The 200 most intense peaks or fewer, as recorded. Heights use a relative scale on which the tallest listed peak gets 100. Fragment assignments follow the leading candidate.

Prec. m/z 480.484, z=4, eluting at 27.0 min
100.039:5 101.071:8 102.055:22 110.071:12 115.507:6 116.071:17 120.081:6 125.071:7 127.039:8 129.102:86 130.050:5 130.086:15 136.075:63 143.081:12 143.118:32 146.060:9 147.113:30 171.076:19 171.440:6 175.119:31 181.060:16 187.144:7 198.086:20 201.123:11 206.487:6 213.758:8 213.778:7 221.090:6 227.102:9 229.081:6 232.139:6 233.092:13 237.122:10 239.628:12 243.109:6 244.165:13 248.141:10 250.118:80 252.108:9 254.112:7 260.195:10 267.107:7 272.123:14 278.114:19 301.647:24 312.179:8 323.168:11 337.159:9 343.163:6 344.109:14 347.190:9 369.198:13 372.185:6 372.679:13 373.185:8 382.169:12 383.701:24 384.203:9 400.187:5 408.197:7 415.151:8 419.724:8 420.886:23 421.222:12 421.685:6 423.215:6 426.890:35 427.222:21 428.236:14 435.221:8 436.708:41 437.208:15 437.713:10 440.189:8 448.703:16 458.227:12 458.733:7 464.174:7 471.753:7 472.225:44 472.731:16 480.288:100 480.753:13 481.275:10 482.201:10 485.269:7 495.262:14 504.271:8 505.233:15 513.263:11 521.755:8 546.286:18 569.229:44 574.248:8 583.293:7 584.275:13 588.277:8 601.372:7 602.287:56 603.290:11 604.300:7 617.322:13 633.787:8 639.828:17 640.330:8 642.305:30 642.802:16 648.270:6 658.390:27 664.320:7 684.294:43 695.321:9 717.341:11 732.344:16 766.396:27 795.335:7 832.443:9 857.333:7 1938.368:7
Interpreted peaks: 602.287 (y5), 472.225 (b10(2+)), 436.708 (b9(2+)), 175.119 (y1), 301.647 (y5(2+)), 102.055 (E immonium), 472.731 (b10(2+) 13C), 437.208 (b9(2+) 13C), 505.233 (y4), 372.679 (b7(2+)), 584.275 (y5-H2O), 110.071 (H immonium), 603.290 (y5 13C), 437.713 (b9(2+) 13C2), 252.108 (b2), 337.159 (b6(2+)), 588.277 (y12(2+)), 101.071 (Q immonium), 521.755 (b11(2+)), 574.248 (b5), 408.197 (b8(2+)), 343.163 (y6-H2O(2+))
Proposed sequence: GH[Carbamidomethyl]QGHVAAGAVSSTPSNER [45%]; or [Carbamidomethyl]-GHQGHVAAGAVSSTPSNER [25%]
The site of the modification is ambiguous.
Observed mass: 1917.907 Da

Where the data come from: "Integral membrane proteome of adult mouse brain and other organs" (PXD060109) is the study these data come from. Derived from Mus musculus. Experimental condition: genotype: wild type; material: bladder; extract: integral membrane fraction (carbonate-extracted); time: adult. The protein sample was treated with trypsin for digestion.